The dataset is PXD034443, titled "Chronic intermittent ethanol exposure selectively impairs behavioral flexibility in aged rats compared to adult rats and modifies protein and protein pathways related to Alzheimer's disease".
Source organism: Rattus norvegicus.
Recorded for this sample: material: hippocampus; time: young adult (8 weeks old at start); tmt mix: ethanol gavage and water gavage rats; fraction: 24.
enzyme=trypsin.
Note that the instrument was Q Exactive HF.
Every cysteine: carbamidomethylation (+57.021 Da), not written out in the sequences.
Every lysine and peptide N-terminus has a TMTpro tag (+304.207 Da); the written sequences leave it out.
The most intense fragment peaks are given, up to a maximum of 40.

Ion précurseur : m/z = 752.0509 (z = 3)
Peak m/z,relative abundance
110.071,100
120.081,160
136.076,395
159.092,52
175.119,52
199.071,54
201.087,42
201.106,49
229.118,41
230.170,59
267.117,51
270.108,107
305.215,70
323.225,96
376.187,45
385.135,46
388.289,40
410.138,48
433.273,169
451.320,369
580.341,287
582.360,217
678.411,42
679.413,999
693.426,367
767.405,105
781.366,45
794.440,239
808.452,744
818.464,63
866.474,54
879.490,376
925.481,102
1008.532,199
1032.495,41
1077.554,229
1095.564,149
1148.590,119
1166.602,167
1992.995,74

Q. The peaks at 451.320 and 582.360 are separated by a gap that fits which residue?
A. The observed gap, 131.040, agrees with the residue mass of methionine (M), 131.040.

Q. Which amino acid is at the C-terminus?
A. K, lysine.

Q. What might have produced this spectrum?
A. QFLN[+0.9840]AESAYMDPMK
Match probability: 99%
Other possibilities: none in contention

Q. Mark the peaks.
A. {"451.320": "y1", "582.360": "y2", "679.413": "y3", "794.440": "y4", "925.481": "y5", "781.366": "y11^2+", "433.273": "b1", "580.341": "b2", "693.426": "b3", "808.452": "b4", "879.490": "b5", "1008.532": "b6", "1095.564": "b7", "1166.602": "b8", "1077.554": "b7-H2O", "1148.590": "b8-H2O", "201.087": "internal-AE", "229.118": "internal-LN[+0.9840]", "376.187": "internal-FLN[+0.9840]", "410.138": "internal-YMD", "120.081": "F immonium", "136.076": "Y immonium", "305.215": "intact tag"}

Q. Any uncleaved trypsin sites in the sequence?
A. It has none.

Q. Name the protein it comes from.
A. Protein bassoon (Bsn, O88778), residues 1285 to 1298.